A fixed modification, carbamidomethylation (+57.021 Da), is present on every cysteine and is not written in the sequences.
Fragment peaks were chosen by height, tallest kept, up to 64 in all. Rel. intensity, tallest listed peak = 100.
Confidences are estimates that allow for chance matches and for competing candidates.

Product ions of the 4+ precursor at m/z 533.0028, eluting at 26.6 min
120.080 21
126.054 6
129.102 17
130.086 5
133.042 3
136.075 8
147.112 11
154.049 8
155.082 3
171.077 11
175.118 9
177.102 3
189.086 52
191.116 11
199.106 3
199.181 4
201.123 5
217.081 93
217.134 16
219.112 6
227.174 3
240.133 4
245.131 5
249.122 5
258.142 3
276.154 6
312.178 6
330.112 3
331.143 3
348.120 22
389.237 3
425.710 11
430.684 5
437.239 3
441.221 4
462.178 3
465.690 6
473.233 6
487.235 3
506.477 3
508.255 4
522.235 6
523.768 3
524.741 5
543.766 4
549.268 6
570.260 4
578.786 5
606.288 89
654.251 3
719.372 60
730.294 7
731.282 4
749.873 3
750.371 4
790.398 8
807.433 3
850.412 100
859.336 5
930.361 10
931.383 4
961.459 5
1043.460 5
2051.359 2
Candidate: AFDKHM[Oxidation]NILLAECEEHR (90%)
Modified residues: oxidation on M6 | Formula: C90H141N27O29S2 | Calculated mass: 2127.9830 Da | Error: -0.4 ppm | Explained intensity: 15% | Cleavages seen: 11 of 16 | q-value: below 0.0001 | Source protein: Probable small nuclear ribonucleoprotein-associated protein B (snr-2, P91918) | Residues: 33-49 | Order taken from the database: A1-F2, D3-N7
Fragment ions:
120.080	imm(F)
191.116	a2
930.361	y7
175.118	y1
730.294	y5
465.690	y7++
219.112	b2
312.178	y2
522.235	y8++
859.336	y6
1043.460	y8
430.684	b7++
441.221	y3
543.766	b9++
570.260	y4
133.042	imm(C(cam))
487.235	b8++

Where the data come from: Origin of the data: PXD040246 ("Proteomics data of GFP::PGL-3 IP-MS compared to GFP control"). The sample was sourced from Caenorhabditis elegans. Recorded for this sample: material: embryos; treatment: heat stress (26 °C); extract: GFP-Trap immunoprecipitation. Proteins were digested with trypsin. Instrument used: Orbitrap Exploris 480. Fragmentation used: HCD.